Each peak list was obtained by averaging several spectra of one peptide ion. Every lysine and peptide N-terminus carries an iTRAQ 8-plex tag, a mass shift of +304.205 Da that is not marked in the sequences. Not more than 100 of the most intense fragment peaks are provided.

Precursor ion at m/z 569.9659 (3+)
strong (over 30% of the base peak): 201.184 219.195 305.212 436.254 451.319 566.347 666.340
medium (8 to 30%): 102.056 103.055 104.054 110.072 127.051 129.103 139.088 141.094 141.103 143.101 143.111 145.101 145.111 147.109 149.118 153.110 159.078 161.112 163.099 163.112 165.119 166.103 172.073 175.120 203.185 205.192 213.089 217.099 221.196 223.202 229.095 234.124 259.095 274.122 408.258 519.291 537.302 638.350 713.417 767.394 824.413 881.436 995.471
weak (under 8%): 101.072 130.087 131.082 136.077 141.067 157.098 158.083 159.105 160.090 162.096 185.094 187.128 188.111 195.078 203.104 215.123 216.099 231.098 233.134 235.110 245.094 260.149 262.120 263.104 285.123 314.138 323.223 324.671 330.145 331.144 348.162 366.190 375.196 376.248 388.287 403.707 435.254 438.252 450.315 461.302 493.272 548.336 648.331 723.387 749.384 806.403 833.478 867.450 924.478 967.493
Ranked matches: {"MTETGGNFDK": "99%"}
Chemical formula: C59[13C]14H118N18[15N]2O24S | Protein: 3-hydroxydecanoyl-[acyl-carrier-protein] dehydratase (fabA, P0A6Q3) | Protein positions: 43-52 | Taxon: Escherichia coli
Ions assigned: 102.06 is immonium E, 104.05 is immonium M, 216.10 is int. TGG, 229.10 is int. GGN, 305.21 is whole tag, 330.15 is int. TGGN, 408.26 is a1, 436.25 is b1, 451.32 is y1, 519.29 is b2-H2O, 537.30 is b2, 548.34 is y2-H2O, 566.35 is y2, 638.35 is a3, 648.33 is b3-H2O, 666.34 is b3, 713.42 is y3, 749.38 is b4-H2O, 767.39 is b4, 806.40 is b5-H2O, 824.41 is b5, 867.45 is y5-NH3, 881.44 is b6, 924.48 is y6-NH3, 967.49 is a7, 995.47 is b7

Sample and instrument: The biological source of the sample is Escherichia coli. Peptides were fragmented with HCD.